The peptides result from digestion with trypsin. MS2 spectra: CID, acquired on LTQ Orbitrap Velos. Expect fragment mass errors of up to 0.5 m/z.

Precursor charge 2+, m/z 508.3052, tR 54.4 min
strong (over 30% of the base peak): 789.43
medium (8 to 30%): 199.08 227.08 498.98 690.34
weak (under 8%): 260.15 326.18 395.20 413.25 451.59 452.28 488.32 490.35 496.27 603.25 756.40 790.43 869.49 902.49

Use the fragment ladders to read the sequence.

The 2+ precursor at m/z 508.3052 corresponds to a neutral mass of 1014.596 Da.

Series: y; read from: C-terminus; start: water plus a proton (19.018):
y2 260.15: +241.13 = a mass that would fit K/Q + L/I
y(n) 603.25: +343.10 = a gap of unknown composition
y(n) 690.34: +87.09 = S
y(n) 789.43: +99.09 = V
Step from the final y ion to the whole peptide (MH+): 226.17 = a mass that would fit E + P, or L/I + L/I

Series: b; read from: N-terminus; start: a proton (1.007):
b2 227.08: +226.07 = a mass that would fit E + P, or L/I + L/I
b3 326.18: +99.10 = V
b4 413.25: +87.07 = S
b(n) 756.40: +343.15 = a gap of unknown composition
b(n) 869.49: +113.09 = L/I
Subtract the last b ion from the whole peptide (MH+, less water): 128.10 = K/Q

The steps fix (226.07 Da)VS(343.15 Da)L(K/Q), where a mass stands for residues that they leave open. I and L are not distinguished.

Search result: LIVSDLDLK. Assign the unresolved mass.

226.07 Da is LI, whose residues add up to 226.168.
343.15 Da is DLD, whose residues add up to 343.138.
The peptide's calculated mass is 1014.596 Da.

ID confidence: 99%
Ions assigned: 199.08: a2, 227.08: b2, 260.15: y2, 326.18: b3, 413.25: b4, 498.98: parent-H2O++, 603.25: y5, 690.34: y6, 756.40: b7, 789.43: y7, 790.43: y7 isotope, 869.49: b8